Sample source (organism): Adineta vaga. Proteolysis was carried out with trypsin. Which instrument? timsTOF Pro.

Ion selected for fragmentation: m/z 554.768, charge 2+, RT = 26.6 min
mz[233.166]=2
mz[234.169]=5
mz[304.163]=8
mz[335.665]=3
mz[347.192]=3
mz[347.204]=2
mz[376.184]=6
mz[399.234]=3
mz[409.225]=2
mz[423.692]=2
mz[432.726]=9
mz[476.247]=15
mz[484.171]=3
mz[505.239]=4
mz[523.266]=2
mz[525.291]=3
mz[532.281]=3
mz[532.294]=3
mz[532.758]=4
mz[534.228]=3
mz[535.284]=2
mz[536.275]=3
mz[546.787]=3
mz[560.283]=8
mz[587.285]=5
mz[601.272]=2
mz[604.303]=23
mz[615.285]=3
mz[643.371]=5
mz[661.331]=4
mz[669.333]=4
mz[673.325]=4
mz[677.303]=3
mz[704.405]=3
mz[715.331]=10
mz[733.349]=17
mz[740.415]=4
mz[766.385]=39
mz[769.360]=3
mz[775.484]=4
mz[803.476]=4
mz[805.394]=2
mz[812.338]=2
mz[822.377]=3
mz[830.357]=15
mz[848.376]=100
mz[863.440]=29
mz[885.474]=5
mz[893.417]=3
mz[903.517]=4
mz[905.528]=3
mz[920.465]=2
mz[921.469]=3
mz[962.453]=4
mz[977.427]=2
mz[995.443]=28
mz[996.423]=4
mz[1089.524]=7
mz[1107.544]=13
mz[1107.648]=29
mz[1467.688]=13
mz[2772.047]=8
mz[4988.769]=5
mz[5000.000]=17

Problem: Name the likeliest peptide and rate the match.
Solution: LFDEQEATR, probability 99%

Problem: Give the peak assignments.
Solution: a(2) (233.166), y(3) (347.204), b(3) (376.184), y(4) (476.247), y(5) (604.303), y(6)-H2O (715.331), y(6) (733.349), y(7)-H2O (830.357), y(7) (848.376), y(8)-H2O (977.427), y(8) (995.443)

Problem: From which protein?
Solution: Transportin-1 (XAT740_LOCUS4842, A0A813V1S7, Adineta ricciae), residues 56 to 64.

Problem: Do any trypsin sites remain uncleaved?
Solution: None present.